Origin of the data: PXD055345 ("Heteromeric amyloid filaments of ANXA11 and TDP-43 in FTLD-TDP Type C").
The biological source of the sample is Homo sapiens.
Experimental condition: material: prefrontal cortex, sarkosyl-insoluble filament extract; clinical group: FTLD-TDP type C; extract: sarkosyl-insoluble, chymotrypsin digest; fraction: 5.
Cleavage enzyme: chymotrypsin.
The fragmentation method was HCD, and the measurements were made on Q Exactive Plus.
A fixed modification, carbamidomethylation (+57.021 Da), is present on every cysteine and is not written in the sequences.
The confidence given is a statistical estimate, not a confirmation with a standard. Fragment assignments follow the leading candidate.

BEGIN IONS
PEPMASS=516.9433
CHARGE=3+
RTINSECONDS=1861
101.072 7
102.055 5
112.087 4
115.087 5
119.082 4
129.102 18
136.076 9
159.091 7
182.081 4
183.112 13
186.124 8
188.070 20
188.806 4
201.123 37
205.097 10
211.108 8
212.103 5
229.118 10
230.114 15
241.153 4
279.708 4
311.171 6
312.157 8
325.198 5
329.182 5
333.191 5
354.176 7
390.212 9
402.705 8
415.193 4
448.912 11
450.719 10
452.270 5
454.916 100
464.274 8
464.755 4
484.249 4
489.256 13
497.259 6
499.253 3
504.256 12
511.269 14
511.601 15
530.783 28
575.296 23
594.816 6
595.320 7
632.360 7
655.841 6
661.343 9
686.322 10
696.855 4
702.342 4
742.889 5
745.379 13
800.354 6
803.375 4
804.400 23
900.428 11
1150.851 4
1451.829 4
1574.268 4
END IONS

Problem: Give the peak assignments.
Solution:
m/z 205.10: y1 +W
m/z 489.26: y3 +QR
m/z 803.38: y7
m/z 900.43: y8 +P
m/z 450.72: y8++
m/z 661.34: y12++
m/z 696.86: y13++ +A
m/z 325.20: b3 +RAP
m/z 241.15: b4++ +R
m/z 530.78: b11++
m/z 594.82: b12++ +Q
m/z 464.27: b4-NH3
m/z 632.36: b6-NH3
m/z 511.27: parent-NH3+++
m/z 212.10: int PGG
m/z 101.07: imm Q
m/z 102.06: imm E
m/z 112.09: imm R-NH3
m/z 159.09: imm W
m/z 511.60: parent-NH3+++ isotope
m/z 595.32: b12++ isotope

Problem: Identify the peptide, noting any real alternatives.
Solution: RAPRPAPGGAEQRW (0.99)

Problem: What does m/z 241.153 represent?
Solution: Assignment for m/z 241.153: b4++, i.e. the first 4 residues (RAPR), charge 2+.